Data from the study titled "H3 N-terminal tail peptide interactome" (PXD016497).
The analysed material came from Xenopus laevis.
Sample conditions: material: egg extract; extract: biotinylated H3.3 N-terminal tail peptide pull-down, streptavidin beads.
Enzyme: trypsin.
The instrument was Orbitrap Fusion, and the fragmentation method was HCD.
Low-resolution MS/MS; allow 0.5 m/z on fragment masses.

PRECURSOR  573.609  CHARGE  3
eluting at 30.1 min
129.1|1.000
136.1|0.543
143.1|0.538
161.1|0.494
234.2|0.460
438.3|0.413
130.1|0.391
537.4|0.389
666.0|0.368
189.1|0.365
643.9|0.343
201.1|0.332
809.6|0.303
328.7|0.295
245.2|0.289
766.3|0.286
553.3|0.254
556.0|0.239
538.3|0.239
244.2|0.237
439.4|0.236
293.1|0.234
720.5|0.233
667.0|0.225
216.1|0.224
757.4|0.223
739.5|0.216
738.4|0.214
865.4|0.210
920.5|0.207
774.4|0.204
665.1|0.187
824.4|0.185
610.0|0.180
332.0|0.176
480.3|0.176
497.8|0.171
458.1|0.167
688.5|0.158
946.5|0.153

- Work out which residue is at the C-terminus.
  Lysine, written K.

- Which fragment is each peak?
  m/z 234.2: y2
m/z 865.4: y8
m/z 497.8: y9++
m/z 643.9: y11++
m/z 766.3: y13++
m/z 809.6: y14++
m/z 189.1: b2
m/z 129.1: y1-H2O
m/z 216.1: y2-H2O
m/z 553.3: y10-H2O++
m/z 161.1: a2
m/z 136.1: imm Y

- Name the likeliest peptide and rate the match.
  TSEDYEEKAVVSFSK, very strong

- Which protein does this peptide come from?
  PHD and RING finger domain-containing protein 1 isoform X1 (phrf1.S, A0A8J0V9T6), residues 1422 to 1436.